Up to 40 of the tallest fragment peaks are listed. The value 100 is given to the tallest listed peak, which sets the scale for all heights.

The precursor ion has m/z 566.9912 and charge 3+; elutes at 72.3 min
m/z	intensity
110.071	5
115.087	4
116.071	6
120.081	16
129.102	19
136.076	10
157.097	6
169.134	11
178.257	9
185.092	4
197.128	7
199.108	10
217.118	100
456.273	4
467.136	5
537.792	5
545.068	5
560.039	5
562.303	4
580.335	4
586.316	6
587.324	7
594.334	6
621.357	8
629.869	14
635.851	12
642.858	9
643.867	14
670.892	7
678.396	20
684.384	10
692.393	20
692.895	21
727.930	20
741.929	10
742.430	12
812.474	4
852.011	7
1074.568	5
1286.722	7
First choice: IWRVEKFDLVPVPT [0.99]
Matched intensity: 58%
Bonds covered: 8 of 13
Protein: Gelsolin (GSN, P06396)
Location: 70-83
Precursor neutral mass: 1697.952 Da
Order not shown by the fragments: I1-R3, V4-E5, F7-D8, P13-T14
Ions assigned:
| m/z | ion |
|---|---|
| 217.118 | y2 |
| 692.895 | b11^2 iso1 |
| 692.393 | b11^2 |
| 120.081 | F immonium |
| 643.867 | b10^2 |
| 742.430 | b12^2 iso1 |
| 169.134 | internal-VP-CO |
| 199.108 | y2-H2O |
| 741.929 | b12^2 |
| 684.384 | b5 |
| 197.128 | internal-VP |
| 1286.722 | b10 |
| 594.334 | b9^2 |
| 1074.568 | b8 |
| 537.792 | b8^2 |
| 456.273 | b3 |
| 812.474 | b6 |

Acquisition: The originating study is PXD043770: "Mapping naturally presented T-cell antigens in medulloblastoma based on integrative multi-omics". Sampled organism(s): Homo sapiens. No digest: the peptides were measured without adding a protease. Fragmentation was carried out by HCD, with Orbitrap Fusion Lumos as the instrument.